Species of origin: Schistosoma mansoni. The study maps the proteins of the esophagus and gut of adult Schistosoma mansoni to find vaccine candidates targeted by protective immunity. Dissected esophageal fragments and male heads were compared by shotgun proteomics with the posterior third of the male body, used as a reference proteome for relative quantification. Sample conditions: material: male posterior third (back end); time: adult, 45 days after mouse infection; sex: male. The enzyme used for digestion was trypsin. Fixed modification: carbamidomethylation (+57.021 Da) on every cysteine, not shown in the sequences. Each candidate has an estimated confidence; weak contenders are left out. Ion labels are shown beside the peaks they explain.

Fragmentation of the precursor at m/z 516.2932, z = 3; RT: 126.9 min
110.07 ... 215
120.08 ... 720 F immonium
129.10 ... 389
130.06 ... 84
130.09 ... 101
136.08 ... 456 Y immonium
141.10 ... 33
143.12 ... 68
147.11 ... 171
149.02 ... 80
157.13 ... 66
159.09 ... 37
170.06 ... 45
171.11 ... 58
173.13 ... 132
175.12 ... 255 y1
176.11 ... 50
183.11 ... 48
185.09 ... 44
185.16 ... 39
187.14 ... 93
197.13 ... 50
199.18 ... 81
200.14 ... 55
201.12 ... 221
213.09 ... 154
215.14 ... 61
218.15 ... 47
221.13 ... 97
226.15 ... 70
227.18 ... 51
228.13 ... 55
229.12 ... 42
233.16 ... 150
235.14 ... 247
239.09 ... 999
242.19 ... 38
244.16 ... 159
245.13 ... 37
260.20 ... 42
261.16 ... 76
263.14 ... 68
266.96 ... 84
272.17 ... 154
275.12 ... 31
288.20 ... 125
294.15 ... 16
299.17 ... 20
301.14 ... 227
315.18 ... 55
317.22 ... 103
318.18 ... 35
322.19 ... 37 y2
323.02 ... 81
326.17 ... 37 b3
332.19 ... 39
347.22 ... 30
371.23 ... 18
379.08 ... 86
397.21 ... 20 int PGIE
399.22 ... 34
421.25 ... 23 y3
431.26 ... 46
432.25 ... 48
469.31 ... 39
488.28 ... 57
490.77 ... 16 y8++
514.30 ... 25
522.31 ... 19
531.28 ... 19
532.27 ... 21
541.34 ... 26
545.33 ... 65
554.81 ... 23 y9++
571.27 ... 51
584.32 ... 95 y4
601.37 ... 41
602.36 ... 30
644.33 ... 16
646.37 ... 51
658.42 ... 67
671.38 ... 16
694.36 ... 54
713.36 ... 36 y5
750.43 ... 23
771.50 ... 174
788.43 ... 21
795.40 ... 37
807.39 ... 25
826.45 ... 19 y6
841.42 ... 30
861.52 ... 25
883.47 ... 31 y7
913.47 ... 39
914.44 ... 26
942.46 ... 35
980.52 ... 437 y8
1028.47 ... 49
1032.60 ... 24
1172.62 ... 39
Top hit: IPDLKPGIEYVFR, 0.99
PTMs: none | Elemental formula: C74H115N17O19 | Explained intensity: 24% | Bond coverage: 10 of 12 | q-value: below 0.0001 | Protein: Titin (A0A5K4F423) | Protein positions: 3741-3753